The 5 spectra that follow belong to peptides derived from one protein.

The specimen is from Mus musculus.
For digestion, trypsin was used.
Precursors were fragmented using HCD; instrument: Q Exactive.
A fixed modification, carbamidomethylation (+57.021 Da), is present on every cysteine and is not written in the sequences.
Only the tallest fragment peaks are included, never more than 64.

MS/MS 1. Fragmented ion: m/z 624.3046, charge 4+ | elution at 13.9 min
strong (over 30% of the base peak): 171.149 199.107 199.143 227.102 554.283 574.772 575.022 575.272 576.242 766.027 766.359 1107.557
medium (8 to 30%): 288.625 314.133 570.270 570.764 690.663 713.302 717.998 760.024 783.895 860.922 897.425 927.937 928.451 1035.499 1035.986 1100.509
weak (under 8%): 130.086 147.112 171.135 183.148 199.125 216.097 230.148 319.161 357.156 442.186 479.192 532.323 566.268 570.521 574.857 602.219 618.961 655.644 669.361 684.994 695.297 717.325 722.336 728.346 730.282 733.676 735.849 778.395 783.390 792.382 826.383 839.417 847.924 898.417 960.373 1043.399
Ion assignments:
147.112 y1 +K
319.161 y3 +GD
479.192 y4 +C
576.242 y5 +P
288.625 y5++
713.302 y6 +H
357.156 y6++
826.383 y7 +I
897.425 y8 +A
1107.557 y10 +PL
554.283 y10++
783.895 y14++
847.924 y15++ +Q
927.937 y16++ +C
618.961 y16+++
1035.499 y18++ +SQ
690.663 y18+++
733.676 y19+++ +E
766.027 y20+++ +P
574.772 y20++++
199.143 b2 +VV
130.086 y1-NH3
695.297 y6-H2O
839.417 y15-NH3++
171.149 a2
199.107 int PE-CO
216.097 int SQ
227.102 int PE
230.148 int TK
314.133 int PES
532.323 int PLAIH
602.219 int PESQC
730.282 int PESQCQ
575.022 y20++++ 13C
575.272 y20++++ 13C2
766.359 y20+++ 13C
Interpretation: VVPESQCQTETKPLAIHPCGDK (very high, 99%)

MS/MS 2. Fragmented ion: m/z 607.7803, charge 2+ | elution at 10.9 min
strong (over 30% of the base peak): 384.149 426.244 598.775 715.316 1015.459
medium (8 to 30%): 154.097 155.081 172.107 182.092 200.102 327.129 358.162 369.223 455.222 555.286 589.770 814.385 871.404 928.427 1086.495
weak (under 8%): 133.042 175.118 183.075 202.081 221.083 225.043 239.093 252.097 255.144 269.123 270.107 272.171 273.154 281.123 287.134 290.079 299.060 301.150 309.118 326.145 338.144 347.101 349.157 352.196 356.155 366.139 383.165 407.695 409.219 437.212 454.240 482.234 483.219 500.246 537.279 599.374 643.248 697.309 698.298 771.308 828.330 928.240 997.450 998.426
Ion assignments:
175.118 y1 +R
272.171 y2 +P
369.223 y3 +P
426.244 y4 +G
555.286 y5 +E
715.316 y6 +C
358.162 y6++
814.385 y7 +V
407.695 y7++
871.404 y8 +G
928.427 y9 +G
1015.459 y10 +S
1086.495 y11 +A
200.102 b2 +QA
287.134 b3 +S
500.246 b6 +GGV
255.144 y2-NH3
352.196 y3-NH3
409.219 y4-NH3
537.279 y5-H2O
697.309 y6-H2O
349.157 y6-H2O++
997.450 y10-H2O
998.426 y10-NH3
182.092 b2-H2O
183.075 b2-NH3
269.123 b3-H2O
270.107 b3-NH3
326.145 b4-H2O
327.129 b4-NH3
383.165 b5-H2O
384.149 b5-NH3
482.234 b6-H2O
483.219 b6-NH3
643.248 b7-NH3
771.308 b8-H2O
828.330 b9-H2O
172.107 a2
598.775 prec-H2O++
155.081 int GP
202.081 int SGG
290.079 int CE
301.150 int SGGV
347.101 int CEG
133.042 imm C(cam)
Interpretation: QASGGVCEGPPR (very high, 99%)

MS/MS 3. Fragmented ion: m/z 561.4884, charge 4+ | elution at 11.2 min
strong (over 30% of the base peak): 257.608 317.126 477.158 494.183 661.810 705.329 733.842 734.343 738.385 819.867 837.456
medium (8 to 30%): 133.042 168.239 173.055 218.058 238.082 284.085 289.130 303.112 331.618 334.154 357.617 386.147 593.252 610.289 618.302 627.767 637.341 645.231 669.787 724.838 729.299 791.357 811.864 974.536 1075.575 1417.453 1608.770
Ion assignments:
637.341 y5
738.385 y6 +T
837.456 y7 +V
1075.575 y9 +TH
618.302 y10++ +C
661.810 y11++ +S
705.329 y12++ +S
733.842 y13++ +G
791.357 y14++ +D
819.867 y15++ +G
218.058 b2 +CG
317.126 b3 +V
477.158 b4 +C
724.838 y13-H2O++
133.042 a1
289.130 a3
173.055 int GD
734.343 y13++ 13C
Interpretation: CGVCQGDGSSCTHVTGNYRK (very high, 99%)

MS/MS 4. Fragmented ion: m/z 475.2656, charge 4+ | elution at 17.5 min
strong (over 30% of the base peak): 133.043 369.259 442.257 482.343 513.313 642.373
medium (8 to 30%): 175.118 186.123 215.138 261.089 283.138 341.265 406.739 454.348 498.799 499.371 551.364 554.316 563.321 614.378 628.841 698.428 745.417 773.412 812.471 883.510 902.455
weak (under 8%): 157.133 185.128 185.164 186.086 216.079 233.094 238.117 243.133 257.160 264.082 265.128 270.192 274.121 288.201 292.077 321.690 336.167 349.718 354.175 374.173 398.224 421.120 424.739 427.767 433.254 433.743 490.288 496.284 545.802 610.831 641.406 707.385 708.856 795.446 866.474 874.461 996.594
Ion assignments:
175.118 y1 +R
288.201 y2 +I
513.313 y4 +PQ
257.160 y4++
641.406 y5 +K
698.428 y6 +G
349.718 y6++
812.471 y7 +N
406.739 y7++
883.510 y8 +A
442.257 y8++
996.594 y9 +L
498.799 y9++
563.321 y10++ +E
628.841 y11++ +M
708.856 y12++ +C
270.192 b2 +RL
369.259 b3 +V
482.343 b4 +L
642.373 b5 +C
321.690 b5++
773.412 b6 +M
902.455 b7 +E
496.284 y4-NH3
795.446 y7-NH3
398.224 y7-NH3++
866.474 y8-NH3
433.743 y8-NH3++
490.288 y9-NH3++
554.316 y10-H2O++
341.265 a3
454.348 a4
614.378 a5
745.417 a6
874.461 a7
157.133 int LA-CO
185.128 int LA
186.086 int AN
186.123 int GK
215.138 int EL-CO
233.094 int ME-CO
243.133 int EL
261.089 int ME
264.082 int CM-CO
274.121 int LC
292.077 int CM
374.173 int MEL
421.120 int CME
133.043 imm C(cam)
Interpretation: RLVLCMELANGKPQIR (very high, 99%)

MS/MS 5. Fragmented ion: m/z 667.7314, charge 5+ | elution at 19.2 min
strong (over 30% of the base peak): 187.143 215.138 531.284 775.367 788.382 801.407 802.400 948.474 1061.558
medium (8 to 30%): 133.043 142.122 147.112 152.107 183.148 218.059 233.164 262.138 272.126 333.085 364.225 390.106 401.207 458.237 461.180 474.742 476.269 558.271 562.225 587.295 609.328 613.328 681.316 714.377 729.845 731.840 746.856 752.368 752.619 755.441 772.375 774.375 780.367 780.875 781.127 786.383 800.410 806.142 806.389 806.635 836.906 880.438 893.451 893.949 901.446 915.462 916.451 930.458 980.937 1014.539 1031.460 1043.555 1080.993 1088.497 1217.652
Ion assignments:
147.112 y1 +K
262.138 y2 +D
476.269 y4 +TL
613.328 y5 +H
714.377 y6 +T
801.407 y7 +S
401.207 y7++
948.474 y8 +F
474.742 y8++
1061.558 y9 +L
531.284 y9++
1217.652 y11 +GV
609.328 y11++
746.856 y13++ +CD
775.367 y14++ +G
880.438 y16++ +PI
587.295 y16+++
215.138 b2 +LT
755.441 b7
915.462 b8 +C
458.237 b8++
1014.539 b9 +V
788.382 b14++
836.906 b15++ +P
558.271 b15+++
893.451 b16++ +I
930.458 y8-H2O
1043.555 y9-H2O
187.143 a2
218.059 int GC
333.085 int GCD
390.106 int GCDG
133.043 imm C(cam)
893.949 b16++ 13C
Interpretation: LTDLRGVCVSGKCEPIGCDGVLFSTHTLDK (very high, 99%)

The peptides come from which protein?
ADAMTS-like protein 2 (Adamtsl2, Q7TSK7).

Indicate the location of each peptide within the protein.
LTDLRGVCVSGKCEPIGCDGVLFSTHTLDK (173-202), CGVCQGDGSSCTHVTGNYRK (203-222), QASGGVCEGPPR (416-427), VVPESQCQTETKPLAIHPCGDK (777-798), RLVLCMELANGKPQIR (823-838).

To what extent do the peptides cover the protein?
Coverage: 100 of 957 residues, 10%.